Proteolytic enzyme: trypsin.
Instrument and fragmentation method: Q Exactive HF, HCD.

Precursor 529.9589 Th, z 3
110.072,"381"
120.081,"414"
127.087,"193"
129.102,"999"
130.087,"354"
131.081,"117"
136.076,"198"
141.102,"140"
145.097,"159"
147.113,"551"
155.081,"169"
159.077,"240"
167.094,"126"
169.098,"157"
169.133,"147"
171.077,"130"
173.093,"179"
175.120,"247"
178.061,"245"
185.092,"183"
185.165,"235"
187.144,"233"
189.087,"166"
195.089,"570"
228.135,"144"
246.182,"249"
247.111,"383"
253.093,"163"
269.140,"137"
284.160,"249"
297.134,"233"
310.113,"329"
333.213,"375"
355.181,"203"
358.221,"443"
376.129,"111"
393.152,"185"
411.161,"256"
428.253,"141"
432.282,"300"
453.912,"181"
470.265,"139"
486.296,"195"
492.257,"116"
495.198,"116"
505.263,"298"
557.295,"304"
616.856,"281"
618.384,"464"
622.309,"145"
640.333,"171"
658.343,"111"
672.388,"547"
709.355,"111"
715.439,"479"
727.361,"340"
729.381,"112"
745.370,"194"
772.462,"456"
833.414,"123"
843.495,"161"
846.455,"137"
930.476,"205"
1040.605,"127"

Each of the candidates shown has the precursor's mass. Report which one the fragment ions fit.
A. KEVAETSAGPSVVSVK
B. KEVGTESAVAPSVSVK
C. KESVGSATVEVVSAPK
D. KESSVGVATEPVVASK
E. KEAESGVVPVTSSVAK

Answer: A (KEVAETSAGPSVVSVK).

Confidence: confident
Assignments: 129.102 = y1-H2O, 130.087 = y1-NH3, 147.113 = y1, 246.182 = y2, 284.160 = int. PSV, 333.213 = y3, 358.221 = y7(2+), 428.253 = b4, 432.282 = y4, 470.265 = int. PSVVS, 557.295 = b5, 618.384 = y6, 640.333 = b6-H2O, 658.343 = b6, 715.439 = y7, 727.361 = b7-H2O, 745.370 = b7, 772.462 = y8, 843.495 = y9